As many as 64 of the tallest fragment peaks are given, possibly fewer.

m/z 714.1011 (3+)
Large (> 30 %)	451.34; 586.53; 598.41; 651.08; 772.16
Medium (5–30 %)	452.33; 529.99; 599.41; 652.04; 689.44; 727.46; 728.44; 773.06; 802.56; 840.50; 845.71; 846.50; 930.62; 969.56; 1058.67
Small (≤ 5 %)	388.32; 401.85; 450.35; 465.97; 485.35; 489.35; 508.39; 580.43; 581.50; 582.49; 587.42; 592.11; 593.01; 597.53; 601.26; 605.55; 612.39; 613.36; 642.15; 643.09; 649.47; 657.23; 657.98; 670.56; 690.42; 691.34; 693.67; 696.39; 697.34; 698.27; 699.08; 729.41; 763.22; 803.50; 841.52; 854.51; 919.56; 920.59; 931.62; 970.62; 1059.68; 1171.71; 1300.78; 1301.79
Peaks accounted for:
  451.34 y1 +K[TMTpro]
  598.41 y2 +F
  727.46 y3 +E
  840.50 y4 +I
  969.56 y5 +E
  485.35 y5^2
  489.35 b2 +[TMTpro]-AI
  689.44 b4 +SI
  802.56 b5 +L
  930.62 b6 +Q
  465.97 b6^2
  1058.67 b7 +Q
  529.99 b7^2
  1171.71 b8 +L
  586.53 b8^2
  1300.78 b9 +E
  651.08 b9^2
  772.16 b11^2 +IE
  845.71 b12^2 +F
  580.43 y2-H2O
  452.33 y1 M+1
  581.50 y2-H2O M+1
  599.41 y2 M+1
  690.42 b4 M+1
  728.44 y3 M+1
  803.50 b5 M+1
  841.52 y4 M+1
  931.62 b6 M+1
  970.62 y5 M+1
  1059.68 b7 M+1
  1301.79 b9 M+1
Top hit: [TMTpro]-AISILQQLEIEFK[TMTpro] - very strong
Error: +0.7 ppm
Matched intensity: 82%
Bond coverage: 10 of 12
Neutral mass: 2139.281 Da
Cleavage: one end was not made by the enzyme

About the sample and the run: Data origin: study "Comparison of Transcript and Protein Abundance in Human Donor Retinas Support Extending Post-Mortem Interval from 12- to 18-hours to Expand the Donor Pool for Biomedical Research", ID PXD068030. Sample organism: Homo sapiens. Sample conditions: material: retina (macular punch inferior to fovea); mixed in multiplex: post-mortem interval 12 h and 18 h, 7 donors; fraction: high pH fraction 33% acetonitrile. Proteolytic enzyme: trypsin. Fragmentation by CID; spectra measured on Orbitrap Eclipse. The fragment scans are low resolution (about ±0.5 m/z).